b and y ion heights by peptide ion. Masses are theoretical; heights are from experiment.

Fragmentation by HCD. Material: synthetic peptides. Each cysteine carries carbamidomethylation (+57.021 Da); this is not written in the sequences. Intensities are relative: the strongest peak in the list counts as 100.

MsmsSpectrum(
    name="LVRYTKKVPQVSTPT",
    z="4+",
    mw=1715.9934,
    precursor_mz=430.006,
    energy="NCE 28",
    moz=[120.066, 213.160, 217.118, 362.566, 369.261, 381.237, 405.252, 438.275, 445.285, 467.286, 494.819, 500.968, 607.374, 633.372, 656.909, 700.425, 750.948, 761.467, 988.630],
    RelativeIntensity=[28, 10, 100, 7, 3, 14, 34, 38, 10, 31, 31, 48, 79, 21, 62, 48, 21, 7, 10],
    label=["y1", "b2", "y2", "b9 3+", "b3", "b6 2+", "b10 3+", "b11 3+", "b7 2+", "b12 3+", "b8 2+", "b13 3+", "b10 2+", "b5", "b11 2+", "b12 2+", "b13 2+", "b6", "b8"]
)

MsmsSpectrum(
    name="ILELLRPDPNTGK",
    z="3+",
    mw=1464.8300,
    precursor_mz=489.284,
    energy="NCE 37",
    moz=[147.113, 204.134, 227.175, 305.182, 356.218, 419.225, 442.733, 516.278, 555.817, 620.338, 631.305, 676.880, 728.357, 884.458, 997.543, 1110.627, 1239.669],
    RelativeIntensity=[25, 45, 25, 42, 12, 10, 2, 100, 18, 34, 1, 20, 13, 4, 6, 5, 2],
    label=["y1", "y2", "b2", "y3", "b3", "y4", "y8 2+", "y5", "y10 2+", "y11 2+", "y6", "y12 2+", "y7", "y8", "y9", "y10", "y11"]
)

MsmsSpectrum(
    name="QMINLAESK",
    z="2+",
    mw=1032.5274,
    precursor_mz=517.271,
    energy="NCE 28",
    moz=[147.113, 234.145, 260.106, 331.179, 363.187, 373.190, 387.721, 434.225, 547.309, 661.352, 774.436, 800.397, 887.429, 905.476],
    RelativeIntensity=[11, 62, 19, 2, 25, 5, 14, 59, 40, 100, 83, 1, 3, 13],
    label=["y1", "y2", "b2", "y6 2+", "y3", "b3", "y7 2+", "y4", "y5", "y6", "y7", "b7", "b8", "y8"]
)

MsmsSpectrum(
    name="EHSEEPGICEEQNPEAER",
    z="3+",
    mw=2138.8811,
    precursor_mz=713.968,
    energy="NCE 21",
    moz=[175.119, 267.109, 301.151, 304.162, 354.141, 355.143, 358.172, 375.199, 383.654, 422.201, 440.196, 483.183, 486.723, 504.241, 520.211, 551.244, 584.732, 601.294, 612.226, 631.259, 649.254, 687.801, 709.279, 713.283, 715.337, 764.838, 766.300, 770.304, 818.831, 829.360, 843.396, 879.384, 883.352, 918.871, 937.397, 972.438, 983.392, 1039.415, 1101.481, 1168.458, 1261.511, 1297.500, 1425.559, 1539.602],
    RelativeIntensity=[9, 5, 26, 12, 2, 1, 10, 12, 3, 10, 21, 5, 8, 4, 16, 7, 13, 100, 55, 53, 21, 5, 10, 32, 62, 36, 34, 51, 2, 1, 41, 79, 5, 7, 2, 23, 5, 12, 23, 9, 18, 9, 4, 7],
    label=["y1", "b2", "y5 2+", "y2", "b3", "b6 2+", "y6 2+", "y3", "b7 2+", "y7 2+", "b8 2+", "b4", "y8 2+", "y4", "b9 2+", "y9 2+", "b10 2+", "y5", "b5", "y10 2+", "b11 2+", "y11 2+", "b6", "b12 2+", "y6", "y13 2+", "b7", "b13 2+", "b14 2+", "y14 2+", "y7", "b8", "b15 2+", "b16 2+", "y16 2+", "y8", "b17 2+", "b9", "y9", "b10", "y10", "b11", "b12", "b13"]
)

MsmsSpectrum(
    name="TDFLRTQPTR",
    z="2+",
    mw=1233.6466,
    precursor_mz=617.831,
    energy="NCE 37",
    moz=[175.119, 217.082, 276.167, 364.150, 373.219, 379.717, 436.259, 477.234, 501.278, 509.793, 567.307, 602.326, 633.336, 734.383, 862.442, 959.495, 1060.542],
    RelativeIntensity=[35, 19, 2, 12, 18, 2, 3, 1, 13, 100, 4, 26, 6, 3, 16, 2, 6],
    label=["y1", "b2", "y2", "b3", "y3", "y6 2+", "y7 2+", "b4", "y4", "y8 2+", "y9 2+", "y5", "b5", "b6", "b7", "b8", "b9"]
)

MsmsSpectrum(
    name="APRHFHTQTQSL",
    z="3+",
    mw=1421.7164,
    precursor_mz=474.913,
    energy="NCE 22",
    moz=[132.102, 219.134, 373.696, 448.240, 488.249, 538.773, 602.802, 609.326, 646.318, 746.385, 847.432],
    RelativeIntensity=[31, 43, 2, 3, 9, 18, 100, 2, 93, 3, 1],
    label=["y1", "y2", "b6 2+", "y4", "b8 2+", "b9 2+", "b10 2+", "b5", "b11 2+", "b6", "b7"]
)

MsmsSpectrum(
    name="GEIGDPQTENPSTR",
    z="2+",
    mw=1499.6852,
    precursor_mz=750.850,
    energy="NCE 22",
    moz=[175.119, 187.071, 276.167, 300.155, 357.177, 460.251, 472.204, 515.252, 572.765, 574.294, 601.276, 657.818, 697.315, 703.337, 798.363, 804.385, 927.405, 932.443, 1029.496, 1041.448, 1144.523, 1201.544],
    RelativeIntensity=[3, 7, 2, 13, 6, 30, 54, 59, 7, 24, 14, 54, 11, 10, 7, 17, 14, 4, 100, 16, 9, 23],
    label=["y1", "b2", "y2", "b3", "b4", "y4", "b5", "y9 2+", "y10 2+", "y5", "y11 2+", "y12 2+", "b7", "y6", "b8", "y7", "b9", "y8", "y9", "b10", "y10", "y11"]
)

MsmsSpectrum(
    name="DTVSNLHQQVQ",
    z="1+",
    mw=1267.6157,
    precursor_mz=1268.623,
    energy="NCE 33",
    moz=[147.076, 217.082, 246.145, 316.150, 374.203, 403.182, 502.262, 517.225, 630.309, 639.321, 752.405, 767.368, 866.448, 895.427, 953.480, 1023.485, 1122.554],
    RelativeIntensity=[12, 7, 8, 10, 8, 7, 9, 12, 57, 79, 10, 100, 7, 88, 11, 86, 42],
    label=["y1", "b2", "y2", "b3", "y3", "b4", "y4", "b5", "b6", "y5", "y6", "b7", "y7", "b8", "y8", "b9", "b10"]
)

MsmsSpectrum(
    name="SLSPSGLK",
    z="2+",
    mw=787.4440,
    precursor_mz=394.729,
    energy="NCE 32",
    moz=[147.113, 201.123, 251.155, 260.197, 288.155, 294.671, 317.218, 404.250, 501.303, 588.335, 701.419],
    RelativeIntensity=[13, 47, 13, 7, 5, 2, 20, 22, 47, 100, 2],
    label=["y1", "b2", "y5 2+", "y2", "b3", "y6 2+", "y3", "y4", "y5", "y6", "y7"]
)

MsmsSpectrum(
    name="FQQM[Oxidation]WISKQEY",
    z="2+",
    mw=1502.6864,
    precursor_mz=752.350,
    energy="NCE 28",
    moz=[182.081, 276.134, 311.124, 404.193, 439.182, 533.263, 551.228, 567.277, 597.292, 614.787, 654.309, 661.814, 678.816, 737.308, 767.393, 850.392, 937.424, 953.473, 1065.519, 1100.508, 1193.577, 1228.567, 1322.620],
    RelativeIntensity=[42, 100, 9, 40, 20, 3, 35, 39, 30, 15, 98, 45, 7, 33, 33, 35, 15, 36, 12, 26, 21, 28, 6],
    label=["y1", "b2", "y2", "b3", "y3", "b8 2+", "b4", "y4", "b9 2+", "y9 2+", "y5", "b10 2+", "y10 2+", "b5", "y6", "b6", "b7", "y7", "b8", "y8", "b9", "y9", "b10"]
)

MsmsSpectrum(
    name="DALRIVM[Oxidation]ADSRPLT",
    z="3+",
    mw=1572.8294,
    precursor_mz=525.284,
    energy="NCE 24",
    moz=[120.066, 187.071, 233.150, 285.174, 300.155, 330.202, 334.708, 380.203, 408.226, 443.744, 453.721, 456.257, 486.303, 501.258, 503.255, 559.797, 569.341, 573.336, 622.824, 637.848, 668.409, 688.362, 694.390, 727.893, 729.909, 759.400, 815.444, 886.482, 906.435, 1001.508],
    RelativeIntensity=[22, 28, 2, 4, 4, 4, 12, 3, 46, 8, 16, 9, 5, 4, 9, 2, 26, 39, 9, 33, 32, 31, 100, 28, 2, 44, 11, 2, 17, 1],
    label=["y1", "b2", "y2", "b5 2+", "b3", "y3", "b6 2+", "y7 2+", "b7 2+", "b8 2+", "y8 2+", "b4", "y4", "b9 2+", "y9 2+", "y10 2+", "b5", "y5", "b11 2+", "y11 2+", "b6", "y6", "y12 2+", "b13 2+", "y13 2+", "y7", "b7", "b8", "y8", "b9"]
)

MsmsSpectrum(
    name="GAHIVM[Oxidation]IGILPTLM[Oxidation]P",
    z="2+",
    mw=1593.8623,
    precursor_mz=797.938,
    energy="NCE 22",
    moz=[116.071, 263.106, 376.190, 379.209, 478.277, 511.297, 559.823, 574.291, 610.347, 625.313, 666.889, 687.375, 738.397, 740.407, 769.428, 795.418, 857.480, 908.502, 970.564, 1021.586, 1117.600, 1118.639, 1219.687, 1332.771, 1479.806],
    RelativeIntensity=[5, 49, 6, 2, 3, 3, 2, 77, 9, 4, 16, 19, 12, 85, 3, 3, 4, 29, 1, 100, 2, 2, 7, 25, 4],
    label=["y1", "y2", "y3", "b4", "b5", "b10 2+", "b11 2+", "y5", "b12 2+", "b6", "b13 2+", "y6", "b7", "b14 2+", "y14 2+", "b8", "y8", "b9", "y9", "b10", "y10", "b11", "b12", "b13", "b14"]
)

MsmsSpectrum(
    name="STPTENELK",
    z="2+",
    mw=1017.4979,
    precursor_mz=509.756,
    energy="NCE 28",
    moz=[147.113, 189.087, 260.197, 415.716, 466.240, 503.282, 632.325, 733.373, 830.425],
    RelativeIntensity=[2, 11, 3, 100, 1, 1, 3, 6, 32],
    label=["y1", "b2", "y2", "y7 2+", "y8 2+", "y4", "y5", "y6", "y7"]
)